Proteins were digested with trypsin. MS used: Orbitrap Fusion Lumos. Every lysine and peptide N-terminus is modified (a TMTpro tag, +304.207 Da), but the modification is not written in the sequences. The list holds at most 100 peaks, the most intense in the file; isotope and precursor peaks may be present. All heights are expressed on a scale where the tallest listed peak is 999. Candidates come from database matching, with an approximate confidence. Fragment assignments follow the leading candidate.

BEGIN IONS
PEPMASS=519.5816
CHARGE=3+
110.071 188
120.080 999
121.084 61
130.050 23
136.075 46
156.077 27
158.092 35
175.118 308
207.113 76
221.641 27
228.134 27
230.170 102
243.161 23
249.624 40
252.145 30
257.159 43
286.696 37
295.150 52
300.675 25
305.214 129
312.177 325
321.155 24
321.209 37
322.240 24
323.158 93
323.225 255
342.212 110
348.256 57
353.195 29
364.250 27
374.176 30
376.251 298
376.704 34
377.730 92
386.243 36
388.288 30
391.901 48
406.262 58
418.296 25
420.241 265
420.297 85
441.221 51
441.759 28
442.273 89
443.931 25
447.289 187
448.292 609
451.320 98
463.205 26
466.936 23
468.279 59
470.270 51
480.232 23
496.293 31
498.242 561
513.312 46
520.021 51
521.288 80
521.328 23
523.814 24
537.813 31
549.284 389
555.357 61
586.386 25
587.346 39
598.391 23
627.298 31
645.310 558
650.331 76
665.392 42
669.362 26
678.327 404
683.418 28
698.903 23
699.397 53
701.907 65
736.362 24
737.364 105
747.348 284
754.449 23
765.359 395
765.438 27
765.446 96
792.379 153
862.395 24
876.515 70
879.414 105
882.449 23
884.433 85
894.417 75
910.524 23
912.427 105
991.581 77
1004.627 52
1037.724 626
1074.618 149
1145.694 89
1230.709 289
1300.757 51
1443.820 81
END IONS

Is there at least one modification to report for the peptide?
No.

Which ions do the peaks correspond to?
175.118: y1 +R; 312.177: y2 +H; 441.221: y3 +E; 498.242: y4 +G; 249.624: y4^2; 645.310: y5 +F; 323.158: y5^2; 792.379: y6 +F; 879.414: y7 +S; 420.241: b1 +D; 549.284: b2 +E; 678.327: b3 +E; 765.359: b4 +S; 912.427: b5 +F; 158.092: y1-NH3; 295.150: y2-NH3; 480.232: y4-H2O; 627.298: y5-H2O; 747.348: b4-H2O; 894.417: b5-H2O; 521.288: a2; 650.331: a3; 737.364: a4; 884.433: a5; 110.071: H immonium; 120.080: F immonium; 305.214: whole tag; 121.084: F immonium isotope

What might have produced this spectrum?
DEESFFGEHR
Match confidence: confident, 99%

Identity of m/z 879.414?
The peak at m/z 879.414 is assigned to y7, which represents the last 7 residues (SFFGEHR), charge 1+.

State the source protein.
Alpha-ketoglutarate-dependent dioxygenase alkB homolog 7, mitochondrial (Alkbh7, Q9D6Z0), residues 182 to 191.

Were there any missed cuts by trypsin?
No missed cleavages.

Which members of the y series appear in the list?
y1, y2, y3, y4, y5, y6 and y7.